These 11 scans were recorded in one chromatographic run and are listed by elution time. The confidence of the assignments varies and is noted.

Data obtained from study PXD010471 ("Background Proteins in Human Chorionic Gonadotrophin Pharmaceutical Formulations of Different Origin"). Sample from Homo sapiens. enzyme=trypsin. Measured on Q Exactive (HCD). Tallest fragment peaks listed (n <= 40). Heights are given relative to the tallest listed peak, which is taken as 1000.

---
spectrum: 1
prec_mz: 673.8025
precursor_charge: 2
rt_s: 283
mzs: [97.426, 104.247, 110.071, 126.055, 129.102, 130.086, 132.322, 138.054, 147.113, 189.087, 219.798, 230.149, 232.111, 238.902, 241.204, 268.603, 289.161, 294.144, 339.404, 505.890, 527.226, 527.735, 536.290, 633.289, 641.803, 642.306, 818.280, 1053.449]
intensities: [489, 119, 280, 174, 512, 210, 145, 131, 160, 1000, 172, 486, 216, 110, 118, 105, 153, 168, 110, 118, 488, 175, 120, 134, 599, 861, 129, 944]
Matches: {"HRLEC[Carbamidomethyl]GANDM[Oxidation]K": "uncertain, 60%", "anything else": "uncertain, 40%"}
Annotation:
110.071: immonium H
129.102: y1-H2O
130.086: y1-NH3
147.113: y1
230.149: y2-CH4SO
294.144: y2
527.226: b9²⁺
536.290: b4
1053.449: b9

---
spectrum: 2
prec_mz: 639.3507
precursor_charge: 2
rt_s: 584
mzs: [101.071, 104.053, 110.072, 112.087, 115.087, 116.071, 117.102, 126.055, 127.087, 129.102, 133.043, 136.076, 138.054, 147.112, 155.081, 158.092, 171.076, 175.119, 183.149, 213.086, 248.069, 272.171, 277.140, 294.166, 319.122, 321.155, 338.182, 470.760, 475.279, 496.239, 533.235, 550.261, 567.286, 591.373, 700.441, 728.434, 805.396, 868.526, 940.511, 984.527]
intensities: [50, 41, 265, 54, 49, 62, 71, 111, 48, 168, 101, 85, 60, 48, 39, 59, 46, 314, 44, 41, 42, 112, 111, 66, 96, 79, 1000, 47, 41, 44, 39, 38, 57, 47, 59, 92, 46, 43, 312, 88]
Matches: {"HRVVVHPDYR": "secure, 99%"}
Protein: Complement C1r subcomponent-like protein (C1RL, Q9NZP8)
Position in protein: 320-329
Species: Homo sapiens
Order not shown by the fragments: H1-R2, P7-D8
Annotation:
110.072: immonium H
112.087: immonium R-NH3
136.076: immonium Y
158.092: y1-NH3
175.119: y1
213.086: internal PD
277.140: b2-NH3
294.166: b2
321.155: y2-NH3
338.182: y2
470.760: b8²⁺
475.279: b4-NH3
533.235: y4-NH3
550.261: y4
591.373: b5
700.441: a6
728.434: b6
940.511: b8
984.527: y8

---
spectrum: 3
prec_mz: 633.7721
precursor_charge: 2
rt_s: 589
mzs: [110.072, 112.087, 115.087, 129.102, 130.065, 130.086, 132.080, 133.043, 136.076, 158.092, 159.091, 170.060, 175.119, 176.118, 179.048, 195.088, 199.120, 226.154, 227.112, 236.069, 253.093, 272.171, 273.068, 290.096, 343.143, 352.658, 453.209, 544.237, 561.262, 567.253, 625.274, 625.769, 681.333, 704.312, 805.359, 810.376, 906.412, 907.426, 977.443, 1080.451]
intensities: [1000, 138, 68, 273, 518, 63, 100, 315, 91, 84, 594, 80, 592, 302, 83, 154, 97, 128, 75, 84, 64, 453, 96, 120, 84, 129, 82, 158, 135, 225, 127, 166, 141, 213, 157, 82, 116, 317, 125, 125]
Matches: {"WCATTHNYDR": "secure, 99%"}
Protein: Hepatocyte growth factor activator serine protease (HGFAC, Q04756)
Position in protein: 132-141
Species: Homo sapiens
Order not shown by the fragments: Y8-D9
Annotation:
110.072: immonium H
112.087: immonium R-NH3
136.076: immonium Y
158.092: y1-NH3
159.091: immonium W
175.119: y1
290.096: b2
352.658: y5²⁺
453.209: y3
567.253: y4
704.312: y5
805.359: y6
906.412: y7
977.443: y8
1080.451: y9

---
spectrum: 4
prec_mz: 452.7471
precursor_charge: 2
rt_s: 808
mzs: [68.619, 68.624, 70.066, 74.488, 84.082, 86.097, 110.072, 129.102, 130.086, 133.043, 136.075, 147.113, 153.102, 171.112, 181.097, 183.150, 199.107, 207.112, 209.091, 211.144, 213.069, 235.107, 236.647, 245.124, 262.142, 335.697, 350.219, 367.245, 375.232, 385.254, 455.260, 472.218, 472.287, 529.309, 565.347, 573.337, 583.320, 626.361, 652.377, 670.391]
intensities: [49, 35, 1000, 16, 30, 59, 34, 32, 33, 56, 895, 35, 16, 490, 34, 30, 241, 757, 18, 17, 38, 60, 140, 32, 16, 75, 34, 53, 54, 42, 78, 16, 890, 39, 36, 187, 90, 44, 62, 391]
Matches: {"AYPTPLRS": "probable, 95%"}
Protein: Glycoprotein hormones alpha chain (CGA, P01215)
Position in protein: 60-67
Species: Homo sapiens
Order not shown by the fragments: A1-Y2, L6-S8
Annotation:
70.066: immonium P
86.097: immonium L/I
136.075: immonium Y
171.112: internal PT-CO
181.097: internal PT-H2O
183.150: internal PL-CO
199.107: internal PT
207.112: a2
211.144: internal PL
235.107: b2
236.647: y4²⁺
245.124: y2-NH3
335.697: y6²⁺
367.245: internal PLR
375.232: y3
455.260: y4-NH3
472.287: y4
565.347: internal PTPLR
573.337: y5
652.377: y6-H2O
670.391: y6

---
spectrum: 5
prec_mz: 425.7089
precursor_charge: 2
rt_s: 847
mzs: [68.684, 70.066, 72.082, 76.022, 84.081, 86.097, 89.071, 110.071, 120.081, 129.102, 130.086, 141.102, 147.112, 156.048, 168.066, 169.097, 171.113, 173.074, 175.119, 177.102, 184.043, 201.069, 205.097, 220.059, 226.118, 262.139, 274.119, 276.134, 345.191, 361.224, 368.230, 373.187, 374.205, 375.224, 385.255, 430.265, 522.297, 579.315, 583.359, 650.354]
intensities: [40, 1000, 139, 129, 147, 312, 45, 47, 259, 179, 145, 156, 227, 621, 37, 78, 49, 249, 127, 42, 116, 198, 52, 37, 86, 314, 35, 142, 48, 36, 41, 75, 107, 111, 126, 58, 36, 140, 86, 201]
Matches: {"CPAGFIDK": "secure, 99%"}
Protein: Protein delta homolog 1 (DLK1, P80370)
Position in protein: 196-203
Species: Homo sapiens
Order not shown by the fragments: none
Annotation:
70.066: immonium P
76.022: a1
84.081: immonium K-NH3
86.097: immonium L/I
120.081: immonium F
129.102: y1-H2O
130.086: y1-NH3
141.102: internal PA-CO
147.112: y1
169.097: internal PA
173.074: a2
177.102: internal GF-CO
201.069: b2
205.097: internal GF
226.118: internal PAG
262.139: y2
276.134: internal AGF
373.187: internal PAGF
374.205: y7²⁺
375.224: y3
522.297: y4
579.315: y5
650.354: y6

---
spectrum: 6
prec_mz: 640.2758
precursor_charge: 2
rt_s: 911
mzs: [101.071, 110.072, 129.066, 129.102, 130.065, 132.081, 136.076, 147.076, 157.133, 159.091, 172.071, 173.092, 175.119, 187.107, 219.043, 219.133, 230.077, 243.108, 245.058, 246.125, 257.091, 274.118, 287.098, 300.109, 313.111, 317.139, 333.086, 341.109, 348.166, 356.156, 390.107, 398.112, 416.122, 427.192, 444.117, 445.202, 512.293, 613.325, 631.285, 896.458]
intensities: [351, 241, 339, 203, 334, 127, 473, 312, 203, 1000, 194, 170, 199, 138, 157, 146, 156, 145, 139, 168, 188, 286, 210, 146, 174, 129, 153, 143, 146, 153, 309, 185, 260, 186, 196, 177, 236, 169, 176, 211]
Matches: {"WSGQTAIC[Carbamidomethyl]DNGA": "uncertain, 60%", "anything else": "uncertain, 40%"}
Annotation:
101.071: immonium Q
129.066: y2-H2O
147.076: y2
159.091: immonium W
243.108: y3-H2O
246.125: a2
274.118: b2
287.098: internal DNG
390.107: internal C[Carbamidomethyl]DN
631.285: b6

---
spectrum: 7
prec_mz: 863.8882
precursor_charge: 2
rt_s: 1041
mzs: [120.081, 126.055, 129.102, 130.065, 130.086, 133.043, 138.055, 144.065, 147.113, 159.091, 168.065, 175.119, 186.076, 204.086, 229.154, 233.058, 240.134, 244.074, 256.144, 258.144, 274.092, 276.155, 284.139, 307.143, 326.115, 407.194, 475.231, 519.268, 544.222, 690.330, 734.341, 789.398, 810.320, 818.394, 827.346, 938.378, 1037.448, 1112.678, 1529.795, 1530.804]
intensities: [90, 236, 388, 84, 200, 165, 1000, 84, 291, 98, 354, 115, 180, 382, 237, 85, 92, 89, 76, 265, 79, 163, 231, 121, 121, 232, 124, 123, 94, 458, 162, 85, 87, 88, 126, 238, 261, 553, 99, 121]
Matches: {"GTCEQGPHQVPWMEK": "probable, 90%"}
Protein: Progranulin (GRN, P28799)
Position in protein: 333-347
Species: Homo sapiens
Order not shown by the fragments: G1-H8, P11-W12
Annotation:
129.102: y1-H2O
130.086: y1-NH3
147.113: y1
159.091: immonium W
244.074: b3-H2O
258.144: y2-H2O
276.155: y2
407.194: y3
544.222: internal PWME
690.330: y5
789.398: y6
810.320: b8
938.378: b9
1037.448: b10

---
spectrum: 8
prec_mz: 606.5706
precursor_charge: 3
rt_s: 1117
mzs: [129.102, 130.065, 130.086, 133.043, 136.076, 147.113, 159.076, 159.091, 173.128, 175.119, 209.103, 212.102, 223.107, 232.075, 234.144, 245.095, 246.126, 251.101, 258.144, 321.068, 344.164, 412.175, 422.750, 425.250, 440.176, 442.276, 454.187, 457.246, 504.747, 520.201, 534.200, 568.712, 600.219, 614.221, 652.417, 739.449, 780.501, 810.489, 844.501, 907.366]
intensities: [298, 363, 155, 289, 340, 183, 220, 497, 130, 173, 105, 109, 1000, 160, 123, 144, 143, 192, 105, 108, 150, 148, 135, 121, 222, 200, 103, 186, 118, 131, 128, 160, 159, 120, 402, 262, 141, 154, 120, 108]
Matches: {"AC[Carbamidomethyl]AHWSGHC[Carbamidomethyl]C[Carbamidomethyl]LWDAS": "favoured, 80%", "anything else": "outside chance, 20%"}
Annotation:
133.043: immonium C(cam)
159.076: y2-H2O
159.091: immonium W
232.075: b2
412.175: a4
440.176: b4
454.187: b8²⁺
534.200: b9²⁺
614.221: b10²⁺
907.366: b8

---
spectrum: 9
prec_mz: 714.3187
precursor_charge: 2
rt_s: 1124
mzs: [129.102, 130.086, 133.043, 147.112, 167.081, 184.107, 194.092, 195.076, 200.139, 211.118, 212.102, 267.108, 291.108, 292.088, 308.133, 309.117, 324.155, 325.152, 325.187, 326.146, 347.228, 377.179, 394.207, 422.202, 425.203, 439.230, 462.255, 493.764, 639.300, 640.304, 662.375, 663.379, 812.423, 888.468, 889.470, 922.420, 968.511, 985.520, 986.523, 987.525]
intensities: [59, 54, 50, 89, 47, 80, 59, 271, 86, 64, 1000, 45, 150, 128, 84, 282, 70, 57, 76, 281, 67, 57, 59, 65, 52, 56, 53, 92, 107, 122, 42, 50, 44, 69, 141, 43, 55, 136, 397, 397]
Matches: {"TMC[Carbamidomethyl]IGAC[Carbamidomethyl]PSQFR": "uncertain, 60%", "anything else": "uncertain, 40%"}
Annotation:
133.043: immonium C(cam)
922.420: y8

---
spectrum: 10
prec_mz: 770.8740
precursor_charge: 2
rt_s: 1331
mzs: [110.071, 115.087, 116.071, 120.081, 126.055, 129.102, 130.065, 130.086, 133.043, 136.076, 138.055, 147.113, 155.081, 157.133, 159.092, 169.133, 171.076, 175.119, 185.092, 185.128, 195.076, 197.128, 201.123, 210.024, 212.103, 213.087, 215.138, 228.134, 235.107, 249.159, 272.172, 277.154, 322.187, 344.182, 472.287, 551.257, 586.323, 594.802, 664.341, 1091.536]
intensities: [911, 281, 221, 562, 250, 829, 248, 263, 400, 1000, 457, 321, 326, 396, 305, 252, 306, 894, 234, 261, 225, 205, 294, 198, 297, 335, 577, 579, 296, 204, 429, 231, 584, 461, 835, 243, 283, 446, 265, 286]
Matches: {"ALGSGMAVDCSTLTSK": "uncertain, 40%", "anything else": "uncertain, 60%"}
Annotation:
129.102: y1-H2O
130.086: y1-NH3
147.113: y1
157.133: a2
185.128: b2

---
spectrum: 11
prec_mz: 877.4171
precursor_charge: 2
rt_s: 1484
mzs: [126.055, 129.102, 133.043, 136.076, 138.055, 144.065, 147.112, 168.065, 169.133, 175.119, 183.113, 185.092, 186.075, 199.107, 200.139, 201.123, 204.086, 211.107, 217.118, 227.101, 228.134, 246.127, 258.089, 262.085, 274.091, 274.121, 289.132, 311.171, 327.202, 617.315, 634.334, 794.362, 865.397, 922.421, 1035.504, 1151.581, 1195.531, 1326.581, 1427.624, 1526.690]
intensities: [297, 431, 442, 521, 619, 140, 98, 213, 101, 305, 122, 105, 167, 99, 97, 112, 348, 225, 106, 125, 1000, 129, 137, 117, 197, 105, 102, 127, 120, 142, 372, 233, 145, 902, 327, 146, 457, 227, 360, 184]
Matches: {"VQVTMC[Carbamidomethyl]IGAC[Carbamidomethyl]PSQFR": "secure, 99%"}
Protein: Growth/differentiation factor 15 (GDF15, Q99988)
Position in protein: 235-249
Species: Homo sapiens
Order not shown by the fragments: V1-Q2, P11-F14
Annotation:
133.043: immonium C(cam)
175.119: y1
183.113: internal VT-H2O
185.092: internal PS
200.139: a2
201.123: internal VT
211.107: b2-NH3
228.134: b2
246.127: internal C[Carbamidomethyl]I-CO
258.089: internal C[Carbamidomethyl]P
274.121: internal C[Carbamidomethyl]I
327.202: b3
634.334: y5
794.362: y6
865.397: y7
922.421: y8
1035.504: y9
1195.531: y10
1326.581: y11
1427.624: y12
1526.690: y13